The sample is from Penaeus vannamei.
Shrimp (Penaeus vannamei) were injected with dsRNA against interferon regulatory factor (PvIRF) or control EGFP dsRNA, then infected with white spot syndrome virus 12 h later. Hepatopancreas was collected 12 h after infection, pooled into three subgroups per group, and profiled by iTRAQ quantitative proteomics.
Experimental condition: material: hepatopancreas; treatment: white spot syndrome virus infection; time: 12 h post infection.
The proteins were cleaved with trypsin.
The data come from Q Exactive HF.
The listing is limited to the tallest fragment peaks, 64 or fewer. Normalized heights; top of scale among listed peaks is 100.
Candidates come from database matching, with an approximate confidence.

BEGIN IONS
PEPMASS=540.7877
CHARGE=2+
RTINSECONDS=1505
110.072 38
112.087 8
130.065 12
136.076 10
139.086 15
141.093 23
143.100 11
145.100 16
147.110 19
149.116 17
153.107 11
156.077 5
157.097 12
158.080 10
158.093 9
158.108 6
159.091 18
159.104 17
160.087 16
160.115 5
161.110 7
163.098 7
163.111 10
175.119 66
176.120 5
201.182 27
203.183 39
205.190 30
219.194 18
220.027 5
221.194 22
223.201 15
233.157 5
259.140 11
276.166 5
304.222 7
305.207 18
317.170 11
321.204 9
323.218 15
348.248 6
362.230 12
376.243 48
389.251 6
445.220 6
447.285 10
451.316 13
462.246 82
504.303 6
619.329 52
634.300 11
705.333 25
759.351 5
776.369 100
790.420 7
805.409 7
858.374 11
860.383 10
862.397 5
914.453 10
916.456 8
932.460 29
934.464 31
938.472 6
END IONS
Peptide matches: {"[iTRAQ8plex]-AAGDWTR": "almost certain, 99%"}
Elemental formula: C40[13C]7H73N14[15N]O14; Calculated mass: 1079.5667 Da; Mass error: -5.4 ppm; Share of listed intensity explained: 33%; Bond coverage: 6 of 6; Neutral mass: 1079.561 Da; Order not shown by the fragments: none
Peak identities: 112.087 is imm. R-NH3 | 158.093 is y1-NH3 | 159.091 is imm. W | 175.119 is y1 | 259.140 is y2-NH3 | 276.166 is y2 | 348.248 is a1 | 376.243 is b1 | 445.220 is y3-NH3 | 447.285 is b2 | 462.246 is y3 | 504.303 is b3 | 619.329 is b4 | 634.300 is y5 | 705.333 is y6 | 805.409 is b5